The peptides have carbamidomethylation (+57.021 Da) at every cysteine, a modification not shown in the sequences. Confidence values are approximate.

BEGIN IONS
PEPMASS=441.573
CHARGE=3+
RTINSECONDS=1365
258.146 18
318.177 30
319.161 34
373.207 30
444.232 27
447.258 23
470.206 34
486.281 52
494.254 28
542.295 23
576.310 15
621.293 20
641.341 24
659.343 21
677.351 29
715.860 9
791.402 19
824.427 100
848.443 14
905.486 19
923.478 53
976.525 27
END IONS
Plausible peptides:
  VAGTAVFTEKN(deam)GK [90%]
Mods: deamidation on N11
Formula: C58H95N15O20
Theoretical neutral mass: 1321.6878 Da
Intensity explained: 57%
Species: Flavobacterium johnsoniae
Observed mass: 1321.697 Da
Matched peaks: y3+ = 319.161; y4+ = 447.258; y5+ = 576.310; y6+ = 677.351; y7+ = 824.427; y8+ = 923.478; y6-H2O+ = 659.343; y8-H2O+ = 905.486; y9-H2O+ = 976.525; b10-NH3++ = 494.254; int(EK) = 258.146

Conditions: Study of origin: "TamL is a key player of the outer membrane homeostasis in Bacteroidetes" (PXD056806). The biological source of the sample is Flavobacterium johnsoniae. The sample: medium: CYE medium. Cleavage enzyme: trypsin. Note that the instrument was timsTOF Pro.